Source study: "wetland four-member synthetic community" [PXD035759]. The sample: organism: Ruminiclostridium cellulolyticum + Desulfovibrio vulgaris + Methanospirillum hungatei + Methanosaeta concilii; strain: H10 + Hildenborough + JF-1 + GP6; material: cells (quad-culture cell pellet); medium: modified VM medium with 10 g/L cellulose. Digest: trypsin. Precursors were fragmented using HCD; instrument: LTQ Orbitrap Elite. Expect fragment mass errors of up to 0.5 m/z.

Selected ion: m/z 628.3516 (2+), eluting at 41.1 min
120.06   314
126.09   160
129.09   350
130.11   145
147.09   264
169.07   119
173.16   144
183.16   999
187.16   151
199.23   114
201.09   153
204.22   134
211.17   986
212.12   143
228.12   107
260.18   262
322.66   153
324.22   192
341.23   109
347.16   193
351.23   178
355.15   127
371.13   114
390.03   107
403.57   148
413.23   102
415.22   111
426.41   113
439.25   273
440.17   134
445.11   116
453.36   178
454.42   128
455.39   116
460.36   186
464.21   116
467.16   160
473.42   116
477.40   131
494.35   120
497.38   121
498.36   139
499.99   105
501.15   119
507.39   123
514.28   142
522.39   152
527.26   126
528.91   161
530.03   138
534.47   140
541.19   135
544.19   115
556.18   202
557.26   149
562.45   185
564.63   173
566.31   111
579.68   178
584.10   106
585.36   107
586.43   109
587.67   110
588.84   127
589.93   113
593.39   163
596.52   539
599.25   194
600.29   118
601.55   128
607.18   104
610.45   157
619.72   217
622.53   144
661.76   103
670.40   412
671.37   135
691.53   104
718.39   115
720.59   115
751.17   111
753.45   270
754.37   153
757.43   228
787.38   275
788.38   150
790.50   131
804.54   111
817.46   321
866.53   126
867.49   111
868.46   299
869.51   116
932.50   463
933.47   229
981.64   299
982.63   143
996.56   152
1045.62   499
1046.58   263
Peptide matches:
1) PLIDM[Oxidation]PLAELK (near certain)
Chemical formula: C57H98N12O17S | Theoretical neutral mass: 1254.6894 Da | Matched intensity: 32% | Backbone bonds with an ion: 7 of 10 | Protein's organism: Ruminiclostridium cellulolyticum | Observed mass: 1254.689 Da | Order not shown by the fragments: P1-L2, P6-L7, A8-E9
Interpreted peaks: a2 (183.16), b2 (211.17), y9 (1045.62), y8 (932.50), y6 (670.40), y1-H2O (129.09), y7 (817.46), b4 (439.25), y1 (147.09), y9 M+1 (1046.58), y2 (260.18), y8 M+1 (933.47), b3 (324.22), y4 (460.36), b9 (996.56), y6 M+1 (671.37)